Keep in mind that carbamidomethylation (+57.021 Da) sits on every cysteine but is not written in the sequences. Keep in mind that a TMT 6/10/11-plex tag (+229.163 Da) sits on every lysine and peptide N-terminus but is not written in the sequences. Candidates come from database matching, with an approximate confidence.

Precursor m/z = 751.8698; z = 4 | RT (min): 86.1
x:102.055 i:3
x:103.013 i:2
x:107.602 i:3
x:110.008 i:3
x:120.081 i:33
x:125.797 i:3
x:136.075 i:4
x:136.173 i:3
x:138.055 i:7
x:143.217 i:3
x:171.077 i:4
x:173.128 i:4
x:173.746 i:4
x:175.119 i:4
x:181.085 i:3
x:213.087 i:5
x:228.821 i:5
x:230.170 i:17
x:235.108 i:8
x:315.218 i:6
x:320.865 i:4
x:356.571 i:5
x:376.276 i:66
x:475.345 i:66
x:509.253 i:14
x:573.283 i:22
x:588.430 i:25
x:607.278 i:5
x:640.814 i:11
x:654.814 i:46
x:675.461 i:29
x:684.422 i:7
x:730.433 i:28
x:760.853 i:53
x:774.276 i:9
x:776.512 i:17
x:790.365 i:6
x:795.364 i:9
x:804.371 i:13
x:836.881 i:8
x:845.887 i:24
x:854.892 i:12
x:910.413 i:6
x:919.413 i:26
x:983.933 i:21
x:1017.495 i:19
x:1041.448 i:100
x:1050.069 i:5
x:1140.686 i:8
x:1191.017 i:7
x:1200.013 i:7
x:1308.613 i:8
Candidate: SHRYEDQYPDSTEEDFTSLVK - 0.99
Monoisotopic mass: 3003.4504 Da
Share of listed intensity explained: 80%
Bond coverage: 14 of 20
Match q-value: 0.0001
Source protein: Secreted phosphoprotein 1 (SPP1, A0ABI7YLQ3)
Organism: Felis catus
Residues whose order the peaks leave open: S1-D6, P9-D10
Fragment assignments: y1 = 376.276, y2 = 475.345, y3 = 588.430, y4 = 675.461, y5 = 776.512, b6 = 1017.495, b6++ = 509.253, b7++ = 573.283, b8 = 1308.613, b8++ = 654.814, b10++ = 760.853, b11++ = 804.371, b12++ = 854.892, b13++ = 919.413, b14++ = 983.933, b15++ = 1041.448, b11-H2O++ = 795.364, b12-H2O++ = 845.887, b13-H2O++ = 910.413, b18-H2O++ = 1200.013, PD internal = 213.087, imm(E) = 102.055, imm(F) = 120.081, imm(Y) = 136.075, cleaved tag = 230.170

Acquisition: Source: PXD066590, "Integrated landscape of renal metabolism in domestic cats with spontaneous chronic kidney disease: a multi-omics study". The sample was prepared from Felis catus. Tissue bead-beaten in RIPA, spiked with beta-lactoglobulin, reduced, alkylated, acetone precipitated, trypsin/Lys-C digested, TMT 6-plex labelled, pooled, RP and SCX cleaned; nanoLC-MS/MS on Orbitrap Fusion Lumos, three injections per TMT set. Sample conditions: material: kidney medulla. Digest: trypsin. What were the spectra measured on? Orbitrap Fusion Lumos.